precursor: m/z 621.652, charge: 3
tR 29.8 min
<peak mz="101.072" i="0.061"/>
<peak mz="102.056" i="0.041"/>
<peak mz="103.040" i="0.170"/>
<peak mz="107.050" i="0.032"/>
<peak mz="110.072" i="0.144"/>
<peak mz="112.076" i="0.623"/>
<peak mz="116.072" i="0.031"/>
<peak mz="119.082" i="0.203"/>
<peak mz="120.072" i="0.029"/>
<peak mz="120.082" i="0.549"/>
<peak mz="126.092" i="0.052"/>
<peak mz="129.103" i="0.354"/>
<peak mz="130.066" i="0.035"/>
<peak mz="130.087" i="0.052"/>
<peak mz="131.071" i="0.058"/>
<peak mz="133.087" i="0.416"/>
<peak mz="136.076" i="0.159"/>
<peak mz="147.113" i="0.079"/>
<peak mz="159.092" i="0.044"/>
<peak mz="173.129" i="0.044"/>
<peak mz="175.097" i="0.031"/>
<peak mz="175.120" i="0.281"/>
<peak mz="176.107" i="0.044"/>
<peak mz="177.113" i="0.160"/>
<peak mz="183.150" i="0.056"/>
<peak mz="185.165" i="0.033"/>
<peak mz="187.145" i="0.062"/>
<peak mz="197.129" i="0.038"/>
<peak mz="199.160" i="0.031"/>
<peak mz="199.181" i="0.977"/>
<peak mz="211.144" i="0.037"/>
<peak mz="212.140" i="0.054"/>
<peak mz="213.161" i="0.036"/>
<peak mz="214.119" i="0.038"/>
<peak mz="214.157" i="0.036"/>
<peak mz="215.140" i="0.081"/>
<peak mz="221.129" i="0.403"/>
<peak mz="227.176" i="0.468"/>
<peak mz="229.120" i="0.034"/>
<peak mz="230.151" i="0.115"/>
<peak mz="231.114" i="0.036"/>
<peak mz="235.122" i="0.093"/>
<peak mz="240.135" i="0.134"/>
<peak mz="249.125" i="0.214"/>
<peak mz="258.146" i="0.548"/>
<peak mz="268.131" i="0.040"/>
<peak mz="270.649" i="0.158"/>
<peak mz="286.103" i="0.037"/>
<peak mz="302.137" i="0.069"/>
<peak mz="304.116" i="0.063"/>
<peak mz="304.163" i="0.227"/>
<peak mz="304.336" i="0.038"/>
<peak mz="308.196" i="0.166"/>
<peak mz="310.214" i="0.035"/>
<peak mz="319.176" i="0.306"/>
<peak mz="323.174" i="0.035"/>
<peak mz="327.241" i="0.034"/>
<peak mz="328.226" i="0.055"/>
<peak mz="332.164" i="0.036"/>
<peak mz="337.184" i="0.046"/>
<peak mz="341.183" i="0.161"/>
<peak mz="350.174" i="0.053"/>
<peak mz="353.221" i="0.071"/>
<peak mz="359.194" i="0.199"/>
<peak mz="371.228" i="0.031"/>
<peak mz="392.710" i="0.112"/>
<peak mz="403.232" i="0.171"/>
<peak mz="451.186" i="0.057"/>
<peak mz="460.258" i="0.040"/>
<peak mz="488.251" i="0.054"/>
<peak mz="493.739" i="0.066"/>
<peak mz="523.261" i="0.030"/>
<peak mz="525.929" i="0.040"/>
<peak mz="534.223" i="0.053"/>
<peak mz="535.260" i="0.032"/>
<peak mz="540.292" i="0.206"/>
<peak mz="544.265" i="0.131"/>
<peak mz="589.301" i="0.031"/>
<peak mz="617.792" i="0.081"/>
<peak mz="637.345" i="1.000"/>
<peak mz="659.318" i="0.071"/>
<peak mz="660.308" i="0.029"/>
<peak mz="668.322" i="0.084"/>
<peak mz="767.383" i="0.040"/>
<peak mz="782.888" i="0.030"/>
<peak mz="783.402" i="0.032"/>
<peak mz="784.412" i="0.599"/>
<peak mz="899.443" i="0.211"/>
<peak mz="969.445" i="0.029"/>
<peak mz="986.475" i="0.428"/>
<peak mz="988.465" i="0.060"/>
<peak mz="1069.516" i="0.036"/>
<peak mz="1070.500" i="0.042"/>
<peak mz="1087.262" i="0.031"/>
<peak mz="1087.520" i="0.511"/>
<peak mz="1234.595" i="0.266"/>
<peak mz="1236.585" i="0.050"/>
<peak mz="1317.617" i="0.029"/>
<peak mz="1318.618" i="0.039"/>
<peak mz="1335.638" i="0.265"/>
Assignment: ILTK[Malonyl]SFTSDFPHVER
Est. probability: 99%
Mods: malonylation on K4
Elemental formula: C84H127N21O27
Theoretical neutral mass: 1861.9210 Da
Cleavages seen: 12 of 14
Precursor neutral mass: 1861.934 Da
Residues the ladder does not order: K4-S5
Ion assignments: 102.056 -> Imm-E, 110.072 -> Imm-H, 120.082 -> Imm-F, 175.120 -> y1, 187.145 -> LT-CO internal, 197.129 -> LT-H2O internal, 199.181 -> a2, 215.140 -> LT internal, 221.129 -> FT-CO internal, 227.176 -> b2, 229.120 -> VE internal, 231.114 -> FT-H2O internal, 235.122 -> PH internal, 249.125 -> FT internal, 270.649 -> y4++, 286.103 -> TSD-H2O internal, 302.137 -> K[Malonyl]S internal, 304.116 -> TSD internal, 304.163 -> y2, 310.214 -> b3-H2O, 319.176 -> y5++, 328.226 -> b3, 392.710 -> y6++, 403.232 -> y3, 451.186 -> FTSD internal, 493.739 -> y8++, 523.261 -> y4-NH3, 535.260 -> y9-H2O++, 540.292 -> y4, 544.265 -> y9++, 637.345 -> y5, 767.383 -> y6-NH3, 784.412 -> y6, 899.443 -> y7, 969.445 -> y8-NH3, 986.475 -> y8, 1069.516 -> y9-H2O, 1070.500 -> y9-NH3, 1087.520 -> y9, 1234.595 -> y10

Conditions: Derived from Zea mays. Conditions of this sample: strain: Qingnong-11; material: young leaves; time: four-leaf stage; setting: greenhouse, 25 °C; extract: anti-malonyllysine antibody enrichment of tryptic peptides. Enzyme used for proteolysis: trypsin. The fragmentation method was HCD, and the measurements were made on Q Exactive Plus.